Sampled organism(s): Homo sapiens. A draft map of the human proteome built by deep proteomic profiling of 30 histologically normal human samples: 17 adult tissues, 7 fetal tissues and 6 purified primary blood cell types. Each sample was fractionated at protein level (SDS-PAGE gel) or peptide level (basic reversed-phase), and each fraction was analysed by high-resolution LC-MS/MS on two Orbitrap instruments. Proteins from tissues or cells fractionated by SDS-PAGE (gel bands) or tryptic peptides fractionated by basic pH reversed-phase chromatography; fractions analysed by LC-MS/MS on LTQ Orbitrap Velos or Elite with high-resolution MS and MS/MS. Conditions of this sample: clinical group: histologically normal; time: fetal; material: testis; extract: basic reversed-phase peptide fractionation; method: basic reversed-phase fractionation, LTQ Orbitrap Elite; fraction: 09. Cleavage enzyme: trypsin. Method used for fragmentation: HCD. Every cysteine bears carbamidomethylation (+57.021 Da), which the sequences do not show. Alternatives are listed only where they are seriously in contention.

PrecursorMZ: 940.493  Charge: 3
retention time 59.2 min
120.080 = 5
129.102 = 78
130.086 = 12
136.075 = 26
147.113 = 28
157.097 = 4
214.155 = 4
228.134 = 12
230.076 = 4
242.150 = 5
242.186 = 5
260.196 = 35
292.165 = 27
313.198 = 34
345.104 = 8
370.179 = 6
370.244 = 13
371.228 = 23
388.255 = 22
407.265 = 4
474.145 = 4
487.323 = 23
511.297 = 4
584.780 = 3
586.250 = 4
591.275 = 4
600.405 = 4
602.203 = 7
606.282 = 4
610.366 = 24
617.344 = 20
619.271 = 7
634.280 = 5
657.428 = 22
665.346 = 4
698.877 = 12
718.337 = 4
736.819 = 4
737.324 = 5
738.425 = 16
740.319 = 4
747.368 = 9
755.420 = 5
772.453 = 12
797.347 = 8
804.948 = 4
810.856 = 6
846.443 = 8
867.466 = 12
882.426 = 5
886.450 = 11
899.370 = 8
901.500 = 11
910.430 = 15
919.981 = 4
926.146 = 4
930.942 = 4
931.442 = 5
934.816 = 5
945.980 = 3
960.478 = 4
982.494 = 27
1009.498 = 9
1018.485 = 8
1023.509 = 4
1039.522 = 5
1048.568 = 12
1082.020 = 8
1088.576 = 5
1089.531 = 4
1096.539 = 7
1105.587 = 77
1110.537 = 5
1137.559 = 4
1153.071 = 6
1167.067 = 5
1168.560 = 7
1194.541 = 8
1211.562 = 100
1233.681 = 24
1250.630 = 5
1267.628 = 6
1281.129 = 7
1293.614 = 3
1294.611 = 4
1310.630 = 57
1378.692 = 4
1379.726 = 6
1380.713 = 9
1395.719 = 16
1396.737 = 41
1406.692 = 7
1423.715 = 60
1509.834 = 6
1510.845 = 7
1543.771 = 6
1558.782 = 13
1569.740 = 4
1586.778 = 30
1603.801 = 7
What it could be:
  (+43.01)-IRPTVQEDGGDVIYKGFEDGIVQLK: 99%
Chemical formula: C125H199N33O41
Matched intensity: 82%
Bonds covered: 23 of 24
Organism: Homo sapiens
Fragment matches: 120.080 [imm. F]; 129.102 [a1]; 130.086 [y1-17]; 136.075 [imm. Y]; 147.113 [y1]; 157.097 [b1]; 214.155 [internal QL-28]; 228.134 [internal VQ]; 230.076 [internal DGG]; 242.150 [internal QL]; 242.186 [y2-18]; 260.196 [y2]; 292.165 [internal YK]; 313.198 [b2]; 345.104 [internal DGGD]; 370.244 [y3-18]; 371.228 [y3-17]; 388.255 [y3]; 487.323 [y4]; 511.297 [b4]; 600.405 [y5]; 606.282 [b11^2]; 610.366 [b5]; 617.344 [y11^2]; 657.428 [y6]; 698.877 [y12^2]; 738.425 [b6]; 755.420 [y13^2]; 772.453 [y7]; 804.948 [y14^2]; 867.466 [b7]; 886.450 [b16^2]; 901.500 [y8]; 934.816 [parent-17^3]; 982.494 [b8]; 1039.522 [b9]; 1048.568 [y9]; 1082.020 [b19^2]; 1096.539 [b10]; 1105.587 [y10]; 1110.537 [b20^2]; 1167.067 [b21^2]; 1194.541 [b11-17]; 1211.562 [b11]; 1233.681 [y11]; 1293.614 [b12-17]; 1294.611 [b12-17 isotope]; 1310.630 [b12]; 1379.726 [y12-17]; 1395.719 [a13]; 1396.737 [y12]; 1406.692 [b13-17]; 1423.715 [b13]; 1509.834 [y13]; 1510.845 [y13 isotope]; 1558.782 [a14]; 1569.740 [b14-17]; 1586.778 [b14]